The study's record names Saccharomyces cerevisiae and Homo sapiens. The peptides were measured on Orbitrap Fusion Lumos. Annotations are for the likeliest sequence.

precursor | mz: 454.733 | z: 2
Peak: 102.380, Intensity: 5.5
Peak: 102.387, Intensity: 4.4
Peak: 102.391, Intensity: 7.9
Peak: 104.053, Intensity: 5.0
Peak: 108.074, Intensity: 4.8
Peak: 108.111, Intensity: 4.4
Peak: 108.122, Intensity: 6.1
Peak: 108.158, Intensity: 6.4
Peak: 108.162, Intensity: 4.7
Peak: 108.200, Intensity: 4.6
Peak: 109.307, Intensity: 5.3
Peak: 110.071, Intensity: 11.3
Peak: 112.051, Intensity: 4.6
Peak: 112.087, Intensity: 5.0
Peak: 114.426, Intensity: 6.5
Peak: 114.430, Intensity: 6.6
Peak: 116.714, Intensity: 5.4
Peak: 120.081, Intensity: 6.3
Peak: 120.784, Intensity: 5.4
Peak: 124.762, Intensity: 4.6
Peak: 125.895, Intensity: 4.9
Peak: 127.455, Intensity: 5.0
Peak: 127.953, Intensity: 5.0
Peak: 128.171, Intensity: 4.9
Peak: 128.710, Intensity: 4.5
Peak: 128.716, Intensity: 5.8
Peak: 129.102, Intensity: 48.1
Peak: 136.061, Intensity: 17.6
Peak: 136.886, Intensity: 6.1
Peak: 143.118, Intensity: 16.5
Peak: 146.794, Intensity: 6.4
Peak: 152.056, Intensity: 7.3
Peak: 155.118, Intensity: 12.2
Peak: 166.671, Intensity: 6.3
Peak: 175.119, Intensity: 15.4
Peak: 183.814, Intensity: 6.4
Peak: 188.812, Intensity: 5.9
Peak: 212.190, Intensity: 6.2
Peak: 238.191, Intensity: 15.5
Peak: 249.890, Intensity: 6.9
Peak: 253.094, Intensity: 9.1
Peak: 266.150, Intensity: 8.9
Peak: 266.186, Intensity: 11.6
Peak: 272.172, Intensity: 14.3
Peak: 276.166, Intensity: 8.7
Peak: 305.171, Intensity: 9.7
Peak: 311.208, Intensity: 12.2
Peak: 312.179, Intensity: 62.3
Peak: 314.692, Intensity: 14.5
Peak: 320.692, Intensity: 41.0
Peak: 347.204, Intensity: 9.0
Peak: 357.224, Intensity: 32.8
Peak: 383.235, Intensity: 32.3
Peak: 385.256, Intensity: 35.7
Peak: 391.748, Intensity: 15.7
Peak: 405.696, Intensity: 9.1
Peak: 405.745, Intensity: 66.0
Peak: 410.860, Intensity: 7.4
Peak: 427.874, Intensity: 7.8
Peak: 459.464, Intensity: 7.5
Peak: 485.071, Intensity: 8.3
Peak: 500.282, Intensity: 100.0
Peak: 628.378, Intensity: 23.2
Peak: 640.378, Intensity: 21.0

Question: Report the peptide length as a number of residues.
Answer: A total of 7 residues.

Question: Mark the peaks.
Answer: 500.282 (y4), 405.745 (precursor-H3PO4^2), 385.256 (y3), 628.378 (y5), 175.119 (y1), 314.692 (y5^2), 272.172 (y2), 311.208 (b3-H3PO4), 253.094 (a2), 112.087 (Imm-R-NH3)

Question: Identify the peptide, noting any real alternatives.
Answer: S[Phospho]IKDLPR [confident, 99%]

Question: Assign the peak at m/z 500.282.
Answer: m/z 500.282 corresponds to y4, i.e. the last 4 residues (DLPR), charge 1+.